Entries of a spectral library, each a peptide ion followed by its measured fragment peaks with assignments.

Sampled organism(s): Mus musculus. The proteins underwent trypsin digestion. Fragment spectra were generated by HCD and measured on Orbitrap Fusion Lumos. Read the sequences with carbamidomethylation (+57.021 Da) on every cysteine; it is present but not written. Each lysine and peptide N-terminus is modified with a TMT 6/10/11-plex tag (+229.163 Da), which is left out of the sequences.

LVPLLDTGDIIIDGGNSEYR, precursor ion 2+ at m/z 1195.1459
(136.076,21) (immonium Y)
(158.092,23) (y1-NH3)
(167.858,12)
(173.149,18)
(175.119,87) (y1)
(175.156,15)
(176.159,32)
(178.200,188)
(178.207,63)
(183.149,61) (int. PL-CO)
(188.160,22)
(197.129,12) (int. VP)
(199.180,25) (int. LL-CO)
(206.092,15)
(211.144,53) (int. PL)
(216.552,14)
(227.175,37) (int. LL)
(229.167,18)
(230.170,511) (whole tag)
(230.179,14)
(274.103,16) (int. DTG)
(315.259,326) (a1)
(321.156,42) (y2-NH3)
(324.228,21) (int. PLL)
(338.182,125) (y2)
(342.251,20)
(342.270,54)
(343.254,1000) (b1)
(344.121,12) (int. DGGN)
(371.119,12)
(376.276,42)
(387.187,13) (int. LDTG)
(389.130,21) (int. DTGD)
(414.328,189) (a2)
(439.255,52) (int. PLLD)
(442.323,569) (b2)
(467.225,14) (y3)
(502.215,30)
(538.323,14)
(539.376,22) (b3)
(554.257,23) (y4)
(578.353,30)
(597.290,14)
(615.299,29)
(624.464,44) (a4)
(651.274,39) (y5-NH3)
(652.460,82) (b4)
(666.347,16)
(693.379,19)
(694.340,22)
(712.351,79)
(725.321,22) (y6)
(747.310,13)
(764.331,25) (y7-H2O)
(765.320,48) (y7-NH3)
(765.542,47) (b5)
(782.343,872) (y7)
(797.441,13)
(811.420,14)
(825.436,38)
(879.460,24)
(880.344,26) (y8-NH3)
(880.570,82) (b6)
(897.369,62) (y8)
(932.482,15)
(938.520,24)
(1010.453,50) (y9)
(1045.561,18)
(1123.537,61) (y10)
(1153.667,75) (b9)
(1186.640,13) (precursor-NH3²⁺)
(1201.689,19)
(1219.608,24)
(1236.622,203) (y11)
(1266.750,25) (b10)
(1267.755,31) (b10 iso1)
(1334.633,12) (y12-NH3)
(1335.622,16)
(1351.648,19) (y12)
(1352.648,31) (y12 iso1)
(1379.834,19) (b11)
(1380.837,22) (b11 iso1)
(1408.669,39) (y13)
(1409.671,51) (y13 iso1)
(1465.690,12)
(1466.695,14)
(1492.706,26)
(1509.718,158) (y14)
(1510.720,252) (y14 iso1)
(1607.729,14) (y15-NH3)
(1608.947,27)
(1624.741,46) (y15)
(1625.748,111)
(1737.827,28) (y16)
(1738.830,62)
(1851.913,50)
(1930.958,34)
(1931.931,16)
(1947.964,82) (y18)
(1948.966,407)
Match probability: 0.99

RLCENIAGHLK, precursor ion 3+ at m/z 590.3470
(136.076,96)
(159.076,43)
(167.093,63)
(178.198,84)
(178.205,199)
(187.071,192)
(195.088,110)
(202.071,44)
(223.155,51)
(230.066,98)
(230.170,360) (whole tag)
(249.160,70)
(251.150,53)
(257.171,99)
(266.125,45) (int. AGH)
(313.713,182) (y3²⁺)
(324.705,53)
(338.703,44)
(342.224,51) (y4²⁺)
(344.249,51)
(358.125,101)
(376.276,1000) (y1)
(377.742,52) (y5²⁺)
(380.720,87)
(394.718,101) (b4²⁺)
(437.742,70)
(443.012,58)
(451.740,467) (b5²⁺)
(475.344,73)
(482.329,48) (b2-NH3)
(489.360,816) (y2)
(494.284,263)
(494.786,317)
(507.790,45)
(508.217,35)
(508.283,124) (b6²⁺)
(508.784,148) (b6²⁺ iso1)
(513.335,187)
(532.366,169)
(543.801,121) (b7²⁺)
(544.302,143) (b7²⁺ iso1)
(572.310,61) (b8²⁺)
(572.813,119)
(584.679,50)
(585.006,176)
(603.403,157)
(626.419,124) (y3)
(626.844,60) (y9-H2O²⁺)
(627.344,357)
(640.840,69) (b9²⁺)
(641.341,135)
(642.359,53) (b3-NH3)
(649.391,73)
(652.155,34)
(668.001,40)
(676.397,93)
(683.440,322) (y4)
(697.315,74)
(697.884,53)
(706.890,55)
(718.430,161)
(754.478,240) (y5)
(771.404,75) (b4-NH3)
(788.429,79) (b4)
(797.943,60)
(799.447,70)
(806.456,142)
(807.959,170)
(810.400,64)
(823.468,45)
(867.561,34) (y6)
(874.476,49) (a5)
(875.479,50) (a5 iso1)
(881.492,62)
(885.445,133) (b5-NH3)
(886.448,187)
(902.472,235) (b5)
(903.474,263) (b5 iso1)
(980.505,55)
(987.561,148) (a6)
(988.563,173) (a6 iso1)
(994.577,146)
(998.528,40) (b6-NH3)
(999.529,65)
(1015.556,64) (b6)
(1016.558,64) (b6 iso1)
(1058.597,67) (a7)
(1059.599,100)
(1067.539,92)
(1070.568,45)
(1086.595,65) (b7)
(1087.596,138)
(1115.621,100) (a8)
(1116.620,145)
(1126.589,35) (b8-NH3)
(1127.589,93)
(1143.614,237) (b8)
(1144.617,435)
(1253.679,58)
(1459.800,40)
Match probability: 0.99

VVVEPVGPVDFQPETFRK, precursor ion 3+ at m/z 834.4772
(120.081,98) (immonium F)
(155.081,66) (int. GP)
(169.133,169) (int. PV-CO)
(171.149,61) (int. VV-CO)
(173.149,45)
(175.119,45)
(178.198,83)
(178.205,134)
(186.153,36)
(197.128,54) (int. PV)
(199.144,70) (int. VV)
(226.155,42)
(230.170,889) (whole tag)
(254.150,112) (int. PVG)
(255.145,45)
(301.207,50)
(301.244,310) (a1)
(312.155,142) (int. PVD)
(315.259,81)
(329.239,616) (b1)
(343.254,73)
(369.177,152) (int. GPVD)
(376.276,212) (y1)
(390.750,36) (y4²⁺)
(400.312,105) (a2)
(428.307,655) (b2)
(495.284,41) (y6-NH3²⁺)
(499.381,87) (a3)
(503.798,144) (y6²⁺)
(527.376,489) (b3)
(565.298,68) (int. PVGPVD)
(567.827,41) (y7²⁺)
(628.423,136) (a4)
(641.361,375) (y8²⁺)
(649.330,46)
(656.418,1000) (b4)
(662.419,39) (y3-NH3)
(679.445,37) (y3)
(699.376,49)
(706.382,440)
(753.471,147) (b5)
(763.466,67) (y4-NH3)
(780.493,100) (y4)
(796.936,79) (y11²⁺)
(797.437,162)
(816.938,38) (y12-NH3²⁺)
(824.544,85) (a6)
(825.446,236) (y12²⁺)
(825.948,391) (y12²⁺ iso1)
(828.808,59) (precursor-NH3³⁺)
(852.539,274) (b6)
(874.980,51) (y13²⁺)
(875.481,118)
(880.474,37)
(899.477,74)
(909.559,261) (b7)
(915.000,46) (y14-NH3²⁺)
(923.506,193) (y14²⁺)
(924.007,610)
(979.524,168)
(988.530,76)
(989.561,277) (y6-NH3)
(1006.588,634) (y6)
(1038.064,79)
(1073.084,63)
(1087.598,109)
(1111.557,117)
(1117.625,70) (y7-NH3)
(1124.591,56)
(1126.597,48)
(1127.599,74)
(1134.645,108) (y7)
(1172.649,73)
(1174.154,99)
(1220.706,72) (b10)
(1221.711,89) (b10 iso1)
(1254.629,39)
(1256.639,48)
(1264.689,39) (y8-NH3)
(1265.691,40) (y8-NH3 iso1)
(1281.715,228) (y8)
(1325.656,146)
(1326.658,262)
(1379.718,43) (y9-NH3)
(1396.741,159) (y9)
(1397.744,187) (y9 iso1)
(1488.744,42)
(1489.751,66)
(1494.762,44)
(1495.786,66)
(1592.860,112)
(1593.863,169)
(1649.883,218) (y12)
(1650.886,313) (y12 iso1)
(1688.881,76)
(1691.889,81)
(1749.954,92)
(1846.004,92) (y14)
(1847.007,245)
(1976.045,41)
Match probability: 0.99

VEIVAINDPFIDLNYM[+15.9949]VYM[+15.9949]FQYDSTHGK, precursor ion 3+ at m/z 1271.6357
(120.080,22) (immonium F)
(136.075,45) (immonium Y)
(155.070,22)
(168.066,20)
(178.203,338)
(189.577,20)
(204.087,19)
(217.133,110) (int. PF-CO)
(223.307,19)
(228.134,31) (int. IN)
(229.118,31) (int. ID)
(230.081,37)
(230.170,156) (whole tag)
(233.092,21)
(245.128,83) (int. PF)
(258.490,22)
(267.116,23)
(276.134,22) (int. FQ)
(278.114,32) (int. NY)
(301.243,43) (a1)
(311.106,72) (int. YM[+15.9949])
(329.238,75) (b1)
(342.930,19)
(343.160,63) (int. IND)
(358.212,30) (int. PFI)
(360.156,29) (int. DPF)
(362.064,20)
(371.239,44)
(376.275,109) (y1)
(395.191,26)
(410.174,50) (int. YM[+15.9949]V)
(414.200,35) (int. AIND)
(425.149,25) (int. NYM[+15.9949])
(427.781,41)
(428.948,19)
(430.286,33) (a2)
(433.297,251) (y2)
(457.278,23)
(458.281,267) (b2)
(473.239,219) (int. DPFI)
(476.909,20)
(506.224,37) (int. DLNY)
(518.766,24) (y7²⁺)
(542.316,42)
(543.370,78) (a3)
(548.362,25)
(570.356,271) (y3)
(571.364,391) (b3)
(582.331,32)
(588.264,23)
(590.842,110)
(642.436,22) (a4)
(656.331,37) (y9²⁺)
(661.443,37)
(670.433,454) (b4)
(671.402,66) (y4)
(700.365,37) (int. PFIDLN)
(713.472,27) (a5)
(722.410,27)
(741.470,792) (b5)
(758.435,231) (y5)
(769.427,35)
(779.378,38) (y11-CH4SO²⁺)
(805.465,22)
(806.476,69)
(811.381,23) (y11²⁺)
(826.559,28) (a6)
(834.486,23)
(854.554,421) (b6)
(861.562,28)
(863.429,33)
(873.463,164) (y6)
(951.019,21)
(968.598,173) (b7)
(973.530,39)
(985.626,23)
(1018.514,25) (y7-H2O)
(1035.528,23)
(1036.526,239) (y7)
(1065.611,29) (b8-H2O)
(1066.600,53) (b8-NH3)
(1083.624,1000) (b8)
(1083.717,25)
(1147.557,51) (y8-NH3)
(1164.585,114) (y8)
(1198.975,22)
(1299.752,37) (a10)
(1306.681,28)
(1311.653,154) (y9)
(1327.746,117) (b10)
(1394.691,167) (y10-CH4SO)
(1440.830,62) (b11)
(1555.856,71) (b12)
(1557.755,148) (y11-CH4SO)
(1621.748,50) (y11)
(1656.819,55) (y12-CH4SO)
(1669.939,30)
(1739.859,37)
(1804.871,21)
(1902.929,26)
Match probability: 0.99